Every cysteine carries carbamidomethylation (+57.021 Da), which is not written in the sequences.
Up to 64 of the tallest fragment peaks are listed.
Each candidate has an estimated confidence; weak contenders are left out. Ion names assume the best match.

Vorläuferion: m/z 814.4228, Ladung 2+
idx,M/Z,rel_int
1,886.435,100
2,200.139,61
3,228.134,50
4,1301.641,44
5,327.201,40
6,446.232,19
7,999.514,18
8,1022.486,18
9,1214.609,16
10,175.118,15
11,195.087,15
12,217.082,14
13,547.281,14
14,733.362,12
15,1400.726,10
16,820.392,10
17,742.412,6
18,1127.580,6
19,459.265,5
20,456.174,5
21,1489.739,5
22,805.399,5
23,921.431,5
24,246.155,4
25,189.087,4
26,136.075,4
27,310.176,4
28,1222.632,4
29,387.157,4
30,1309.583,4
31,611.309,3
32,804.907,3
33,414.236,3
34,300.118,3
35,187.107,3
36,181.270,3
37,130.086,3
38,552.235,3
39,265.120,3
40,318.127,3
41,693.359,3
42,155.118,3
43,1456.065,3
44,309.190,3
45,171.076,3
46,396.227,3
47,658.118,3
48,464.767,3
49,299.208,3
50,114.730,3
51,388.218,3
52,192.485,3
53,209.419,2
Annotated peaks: y1 +R (175.118), y2 +A (246.155), y4 +VN (459.265), y8 (886.435), y9 +L (999.514), y10 +Q (1127.580), y11 +S (1214.609), y12 +S (1301.641), y13 +V (1400.726), b2 +NL (228.134), b3 +V (327.201), b4 +S (414.236), b7 +SQL (742.412), b3-H2O (309.190), b3-NH3 (310.176), b4-H2O (396.227), b6-H2O (611.309), a2 (200.139), a3 (299.208), internal VS (187.107), internal SE-CO (189.087), internal SE (217.082)
Potential peptides:
1. NLVSSQLPNSEVNAR	confident
Chemical formula: C67H114N22O25
Calculated monoisotopic mass: 1626.8325 Da
Matched intensity: 71%
Bond coverage: 9 of 14
Neutral mass: 1626.831 Da
Order not shown by the fragments: N1-L2, P8-E11, V12-N13

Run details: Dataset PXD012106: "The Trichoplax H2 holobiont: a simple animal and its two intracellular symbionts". Sample origin: Trichoplax sp. H2. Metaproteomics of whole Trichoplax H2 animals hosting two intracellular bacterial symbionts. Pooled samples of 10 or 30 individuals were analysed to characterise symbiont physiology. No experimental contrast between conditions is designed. The sample: material: whole animals. The peptides come from proteins digested with trypsin. Spectra were recorded on Q Exactive using HCD fragmentation.